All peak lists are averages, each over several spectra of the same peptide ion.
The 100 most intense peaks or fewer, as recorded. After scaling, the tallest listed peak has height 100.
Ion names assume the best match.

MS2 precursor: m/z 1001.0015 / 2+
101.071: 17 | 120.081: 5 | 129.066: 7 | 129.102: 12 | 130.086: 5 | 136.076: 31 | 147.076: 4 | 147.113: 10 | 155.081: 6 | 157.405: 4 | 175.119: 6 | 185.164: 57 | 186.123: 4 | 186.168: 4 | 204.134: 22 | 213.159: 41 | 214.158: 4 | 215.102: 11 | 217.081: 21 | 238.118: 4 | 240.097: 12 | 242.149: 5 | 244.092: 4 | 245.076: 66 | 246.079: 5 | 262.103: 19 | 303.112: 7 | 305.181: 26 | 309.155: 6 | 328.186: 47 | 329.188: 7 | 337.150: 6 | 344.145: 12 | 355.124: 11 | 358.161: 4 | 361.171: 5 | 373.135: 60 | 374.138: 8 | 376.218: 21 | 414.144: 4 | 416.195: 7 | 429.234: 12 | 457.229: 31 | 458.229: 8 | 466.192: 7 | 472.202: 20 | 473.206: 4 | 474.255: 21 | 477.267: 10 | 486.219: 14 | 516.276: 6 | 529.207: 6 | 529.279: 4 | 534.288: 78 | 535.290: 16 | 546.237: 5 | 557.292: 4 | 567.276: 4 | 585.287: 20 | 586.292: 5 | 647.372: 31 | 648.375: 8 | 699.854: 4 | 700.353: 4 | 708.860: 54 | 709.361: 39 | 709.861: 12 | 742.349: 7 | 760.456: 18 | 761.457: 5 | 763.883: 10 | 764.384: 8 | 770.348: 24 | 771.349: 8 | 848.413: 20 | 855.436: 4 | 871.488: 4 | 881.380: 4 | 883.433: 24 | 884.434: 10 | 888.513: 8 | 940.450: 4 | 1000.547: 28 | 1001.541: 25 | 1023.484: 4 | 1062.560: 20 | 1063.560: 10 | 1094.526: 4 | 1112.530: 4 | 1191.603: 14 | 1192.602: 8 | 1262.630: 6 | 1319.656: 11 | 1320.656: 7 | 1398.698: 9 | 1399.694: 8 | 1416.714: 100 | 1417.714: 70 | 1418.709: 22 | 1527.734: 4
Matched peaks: 101.071 (Imm-Q), 129.066 (GA internal), 129.102 (y1-H2O), 130.086 (y1-NH3), 147.113 (y1), 155.081 (PG internal), 185.164 (a2), 186.123 (y2-H2O), 186.168 (a2 isotope), 204.134 (y2), 213.159 (b2), 214.158 (QL-CO internal), 215.102 (VD internal), 217.081 (DE-CO internal), 242.149 (QL internal), 245.076 (DE internal), 246.079 (DE internal isotope), 303.112 (C[Propionamide]Q internal), 305.181 (y3), 328.186 (b3), 329.188 (b3 isotope), 344.145 (VDE internal), 355.124 (DEQ-H2O internal), 373.135 (DEQ internal), 374.138 (DEQ internal isotope), 376.218 (y4), 416.195 (C[Propionamide]QL internal), 429.234 (a4), 457.229 (b4), 458.229 (b4 isotope), 472.202 (VDEQ internal), 473.206 (VDEQ internal isotope), 477.267 (y5), 516.276 (y6-H2O), 529.207 (PGAEC[Propionamide] internal), 529.279 (C[Propionamide]QLI internal), 534.288 (y6), 535.290 (y6 isotope), 557.292 (a5), 567.276 (b5-H2O), 585.287 (b5), 586.292 (b5 isotope), 647.372 (y7), 648.375 (y7 isotope), 699.854 (y14-H2O(2+)), 700.353 (y14-NH3(2+)), 708.860 (y14(2+)), 709.361 (y14(2+) isotope), 709.861 (y14(2+) 2nd isotope), 760.456 (y8), 761.457 (y8 isotope), 763.883 (y15-H2O(2+)), 764.384 (y15-H2O(2+) isotope), 871.488 (y9-NH3), 888.513 (y9), 1062.560 (y10), 1063.560 (y10 isotope), 1191.603 (y11), 1192.602 (y11 isotope), 1262.630 (y12), 1319.656 (y13), 1320.656 (y13 isotope), 1398.698 (y14-H2O), 1399.694 (y14-H2O isotope), 1416.714 (y14), 1417.714 (y14 isotope), 1418.709 (y14 2nd isotope), 1527.734 (y15-NH3)
Putative peptide: IVDEQPGAEC[Propionamide]QLIGTATGK (99%)
Modifications: propionamide on C10
Formula: C84H141N23O31S
Calculated mass: 1999.9885 Da
From protein: Uncharacterized protein YjeI (yjeI, P0AF70)
Protein positions: 34-52
Protein's organism: Escherichia coli

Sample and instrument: Organism(s): Escherichia coli. Fragmentation technique: HCD.